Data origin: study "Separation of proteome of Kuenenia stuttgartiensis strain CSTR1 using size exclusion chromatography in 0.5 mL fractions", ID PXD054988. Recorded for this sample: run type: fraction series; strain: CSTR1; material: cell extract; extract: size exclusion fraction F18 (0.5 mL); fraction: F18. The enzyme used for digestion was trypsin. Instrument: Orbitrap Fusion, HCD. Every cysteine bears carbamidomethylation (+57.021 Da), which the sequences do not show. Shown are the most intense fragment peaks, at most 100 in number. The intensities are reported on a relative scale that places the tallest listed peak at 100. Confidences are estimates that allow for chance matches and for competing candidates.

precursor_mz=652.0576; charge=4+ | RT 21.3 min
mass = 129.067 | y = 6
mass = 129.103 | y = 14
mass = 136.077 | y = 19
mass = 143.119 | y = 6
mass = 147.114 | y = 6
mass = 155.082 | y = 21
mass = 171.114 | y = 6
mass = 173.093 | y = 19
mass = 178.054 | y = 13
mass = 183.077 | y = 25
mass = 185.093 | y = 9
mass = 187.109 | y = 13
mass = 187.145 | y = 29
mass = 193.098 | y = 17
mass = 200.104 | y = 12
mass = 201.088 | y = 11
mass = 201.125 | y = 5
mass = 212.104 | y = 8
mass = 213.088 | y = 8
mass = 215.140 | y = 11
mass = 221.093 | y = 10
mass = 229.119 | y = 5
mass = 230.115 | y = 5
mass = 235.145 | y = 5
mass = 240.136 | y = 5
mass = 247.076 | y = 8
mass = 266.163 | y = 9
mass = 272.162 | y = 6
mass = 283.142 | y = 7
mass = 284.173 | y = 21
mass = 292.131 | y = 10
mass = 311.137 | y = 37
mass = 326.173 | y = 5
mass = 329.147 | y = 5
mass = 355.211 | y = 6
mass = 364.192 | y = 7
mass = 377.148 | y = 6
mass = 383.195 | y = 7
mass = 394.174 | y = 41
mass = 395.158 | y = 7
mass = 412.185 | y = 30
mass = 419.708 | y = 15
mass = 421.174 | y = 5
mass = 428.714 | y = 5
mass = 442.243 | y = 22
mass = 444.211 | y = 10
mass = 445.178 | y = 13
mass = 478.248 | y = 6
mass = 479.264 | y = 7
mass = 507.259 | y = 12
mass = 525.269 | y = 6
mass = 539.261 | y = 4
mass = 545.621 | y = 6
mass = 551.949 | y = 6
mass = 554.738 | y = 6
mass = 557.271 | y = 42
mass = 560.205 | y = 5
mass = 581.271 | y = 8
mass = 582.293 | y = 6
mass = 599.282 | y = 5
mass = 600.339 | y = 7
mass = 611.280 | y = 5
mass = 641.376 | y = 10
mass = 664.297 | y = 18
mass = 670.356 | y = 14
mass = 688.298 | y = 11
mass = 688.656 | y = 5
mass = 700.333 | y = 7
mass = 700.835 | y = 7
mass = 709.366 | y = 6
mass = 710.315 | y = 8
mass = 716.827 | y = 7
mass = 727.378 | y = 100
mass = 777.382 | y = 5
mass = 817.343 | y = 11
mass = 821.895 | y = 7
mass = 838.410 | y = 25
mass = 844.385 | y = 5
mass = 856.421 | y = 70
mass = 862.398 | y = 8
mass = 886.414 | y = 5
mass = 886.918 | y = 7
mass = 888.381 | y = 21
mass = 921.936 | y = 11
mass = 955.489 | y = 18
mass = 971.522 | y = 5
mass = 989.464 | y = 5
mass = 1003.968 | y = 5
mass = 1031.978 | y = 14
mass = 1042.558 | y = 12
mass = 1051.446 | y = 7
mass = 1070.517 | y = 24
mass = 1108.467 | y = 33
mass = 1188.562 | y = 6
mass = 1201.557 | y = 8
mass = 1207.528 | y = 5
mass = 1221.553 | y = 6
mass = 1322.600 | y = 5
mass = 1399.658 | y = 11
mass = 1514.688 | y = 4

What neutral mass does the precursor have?
The neutral mass is 2604.201 Da, from (m/z − 1.00728) × 4.

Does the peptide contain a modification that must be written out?
Modifications to report: none.

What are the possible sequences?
{"EAQTLGYAEKDPTMDVEGIDSAHK": "99%"}

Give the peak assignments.
y1-H2O = 129.103; immonium Y = 136.077; LG-CO internal = 143.119; y1 = 147.114; LG internal = 171.114; a2 = 173.093; b2-H2O = 183.077; DP-CO internal = 185.093; TL-CO internal = 187.145; GY-CO internal = 193.098; AQ internal = 200.104; b2 = 201.088; VE-CO internal = 201.125; QT-H2O internal = 212.104; DP internal = 213.088; TL internal = 215.140; GY internal = 221.093; VE internal = 229.119; QT internal = 230.115; MD internal = 247.076; y2-H2O = 266.163; TLG internal = 272.162; y2 = 284.173; GYA internal = 292.131; b3-H2O = 311.137; b3 = 329.147; y3 = 355.211; y7 2+ = 364.192; b4-H2O = 412.185; y8-H2O 2+ = 419.708; GYAE internal = 421.174; y8 2+ = 428.714; y4 = 442.243; AEKD internal = 444.211; DPTM internal = 445.178; y9 2+ = 478.248; b5-H2O = 525.269; y5-H2O = 539.261; y5 = 557.271; b6-H2O = 582.293; y6 = 670.356; y13 2+ = 700.333; y13 2+ M+1 = 700.835; y7-H2O = 709.366; y7 = 727.378; y15 2+ = 821.895; y8-H2O = 838.410; y8 = 856.421; y16 2+ = 886.414; y16 2+ M+1 = 886.918; y17 2+ = 921.936; y9 = 955.489; y19 2+ = 1031.978; y10 = 1070.517; b11-H2O = 1188.562; y11 = 1201.557; b23-NH3 2+ = 1221.553; y13 = 1399.658; y14 = 1514.688

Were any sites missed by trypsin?
Cleavage was missed after K10, for a total of 1.